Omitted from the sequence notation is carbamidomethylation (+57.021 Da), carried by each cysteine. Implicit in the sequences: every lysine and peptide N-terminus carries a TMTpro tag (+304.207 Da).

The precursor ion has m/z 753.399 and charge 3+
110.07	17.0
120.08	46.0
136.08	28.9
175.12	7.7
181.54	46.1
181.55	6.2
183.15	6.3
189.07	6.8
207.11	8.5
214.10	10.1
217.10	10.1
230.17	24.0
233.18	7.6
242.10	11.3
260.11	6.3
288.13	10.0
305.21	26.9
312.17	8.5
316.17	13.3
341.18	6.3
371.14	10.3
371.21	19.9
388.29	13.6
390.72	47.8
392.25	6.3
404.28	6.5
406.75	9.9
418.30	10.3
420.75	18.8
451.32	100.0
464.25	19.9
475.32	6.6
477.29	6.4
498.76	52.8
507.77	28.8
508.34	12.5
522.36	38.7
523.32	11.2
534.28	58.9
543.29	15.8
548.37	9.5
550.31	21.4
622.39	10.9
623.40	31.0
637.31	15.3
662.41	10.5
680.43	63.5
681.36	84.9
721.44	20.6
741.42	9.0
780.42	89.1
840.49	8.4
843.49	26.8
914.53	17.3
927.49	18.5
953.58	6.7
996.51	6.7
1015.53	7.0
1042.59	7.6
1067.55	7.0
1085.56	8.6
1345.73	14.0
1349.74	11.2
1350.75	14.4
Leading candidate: SSAMVFSAMGAAYGTAK
Confidence: secure
PTMs: only the fixed ones
Formula: C87[13C]14H162N20[15N]4O29S2
Cleavages seen: 13 of 16
Observed mass: 2257.175 Da
Cleavage: one end was not made by the enzyme
Peak identities:
- immonium F, 120.08
- immonium Y, 136.08
- int MG, 189.07
- int AMG, 260.11
- tag ion, 305.21
- b1, 392.25
- y1, 451.32
- y2, 522.36
- b3, 550.31
- y3, 623.40
- y4-H2O, 662.41
- y4, 680.43
- b4, 681.36
- b5, 780.42
- y5, 843.49
- y6, 914.53
- b6, 927.49
- b7-H2O, 996.51
- y8, 1042.59
- b8-H2O, 1067.55
- b8, 1085.56

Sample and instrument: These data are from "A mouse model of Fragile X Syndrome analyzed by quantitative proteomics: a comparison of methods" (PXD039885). Sample source (organism): Mus musculus. Recorded for this sample: material: cerebellum; tmt mix: wild type and Fmr1 knockout. The enzyme used for digestion was trypsin. The instrument was Orbitrap Eclipse, and the fragmentation method was HCD.